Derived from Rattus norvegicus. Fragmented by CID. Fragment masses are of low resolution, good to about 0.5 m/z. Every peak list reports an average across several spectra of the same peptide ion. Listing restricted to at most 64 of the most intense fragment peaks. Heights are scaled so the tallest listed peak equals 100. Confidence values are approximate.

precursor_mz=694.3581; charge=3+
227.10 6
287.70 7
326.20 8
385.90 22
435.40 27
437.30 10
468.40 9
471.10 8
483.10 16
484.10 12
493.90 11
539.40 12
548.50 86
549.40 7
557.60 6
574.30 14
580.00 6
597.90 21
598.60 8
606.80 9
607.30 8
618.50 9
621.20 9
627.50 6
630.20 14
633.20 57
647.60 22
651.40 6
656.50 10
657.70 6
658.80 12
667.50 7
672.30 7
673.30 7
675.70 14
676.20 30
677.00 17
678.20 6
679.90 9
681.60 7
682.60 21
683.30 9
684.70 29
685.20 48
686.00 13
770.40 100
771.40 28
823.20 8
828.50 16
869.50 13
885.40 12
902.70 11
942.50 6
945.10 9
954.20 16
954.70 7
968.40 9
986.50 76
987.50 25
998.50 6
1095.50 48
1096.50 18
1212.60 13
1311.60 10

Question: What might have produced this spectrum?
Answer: RVVIAC[Carbamidomethyl]EGTPEVPVHFDR
Certainty: near certain
Also possible: -

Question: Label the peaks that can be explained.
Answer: 437.30 y3; 574.30 y4; 287.70 y4²⁺; 673.30 y5; 770.40 y6; 385.90 y6²⁺; 869.50 y7; 435.40 y7²⁺; 998.50 y8; 1095.50 y9; 548.50 y9²⁺; 627.50 y11²⁺; 468.40 b4; 539.40 b5; 828.50 b7; 885.40 b8; 986.50 b9; 493.90 b9²⁺; 1212.60 b11; 606.80 b11²⁺; 1311.60 b12; 656.50 b12²⁺; 823.20 b15²⁺; 618.50 y11-H2O²⁺; 945.10 b17-H2O²⁺; 597.90 b11-H2O²⁺ or b16³⁺; 954.20 b17²⁺ or y17-H2O²⁺; 771.40 y6 isotope; 987.50 b9 isotope; 1096.50 y9 isotope

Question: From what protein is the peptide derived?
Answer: Ribonuclease 4 (Rnase4, O55004), residues 130 to 147.

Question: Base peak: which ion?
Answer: Assignment for m/z 770.40: y6, i.e. the last 6 residues (PVHFDR), charge 1+.